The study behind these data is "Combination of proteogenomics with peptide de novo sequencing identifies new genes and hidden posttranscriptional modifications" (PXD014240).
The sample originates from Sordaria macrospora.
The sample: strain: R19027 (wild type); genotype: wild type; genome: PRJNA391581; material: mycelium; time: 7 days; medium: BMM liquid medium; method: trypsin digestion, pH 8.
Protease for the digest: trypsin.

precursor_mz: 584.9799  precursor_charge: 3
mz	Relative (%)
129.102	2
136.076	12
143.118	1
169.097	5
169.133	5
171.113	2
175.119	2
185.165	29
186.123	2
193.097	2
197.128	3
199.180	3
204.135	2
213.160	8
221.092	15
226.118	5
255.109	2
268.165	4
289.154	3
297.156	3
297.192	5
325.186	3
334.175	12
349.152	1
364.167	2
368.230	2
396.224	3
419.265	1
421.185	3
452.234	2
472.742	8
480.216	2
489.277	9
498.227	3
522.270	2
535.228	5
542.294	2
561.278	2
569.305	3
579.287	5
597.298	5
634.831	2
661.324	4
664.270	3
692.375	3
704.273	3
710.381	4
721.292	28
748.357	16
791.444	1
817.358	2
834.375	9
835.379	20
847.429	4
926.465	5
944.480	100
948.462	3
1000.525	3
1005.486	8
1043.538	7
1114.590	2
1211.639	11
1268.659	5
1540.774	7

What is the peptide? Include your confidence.
VLGGSAGPAVPVSGDGKER
Confidence: very strong
Alternatives: none

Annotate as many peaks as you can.
143.118 (LG-CO internal) | 169.097 (PA internal) | 169.133 (VP-CO internal) | 171.113 (LG internal) | 175.119 (y1) | 185.165 (a2) | 186.123 (GK internal) | 197.128 (VP internal) | 213.160 (b2) | 226.118 (AGP internal) | 268.165 (PAV internal) | 297.156 (AGPA internal) | 325.186 (GPAV internal) | 396.224 (b5-H2O) | 472.742 (y9++) | 489.277 (y4) | 522.270 (y10++) | 542.294 (b7) | 634.831 (y13++) | 661.324 (y6) | 692.375 (b9-H2O) | 710.381 (b9) | 748.357 (y7) | 791.444 (b10-H2O) | 847.429 (y8) | 926.465 (y9-H2O) | 944.480 (y9) | 1043.538 (y10) | 1114.590 (y11) | 1211.639 (y12) | 1268.659 (y13) | 1540.774 (y17)

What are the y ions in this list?
y1, y4, y6, y7, y8, y9, y10, y11, y12, y13 and y17.

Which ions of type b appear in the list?
b2, b7 and b9.

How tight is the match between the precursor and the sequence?
Calculated m/z: 584.9795; error: +0.7 ppm.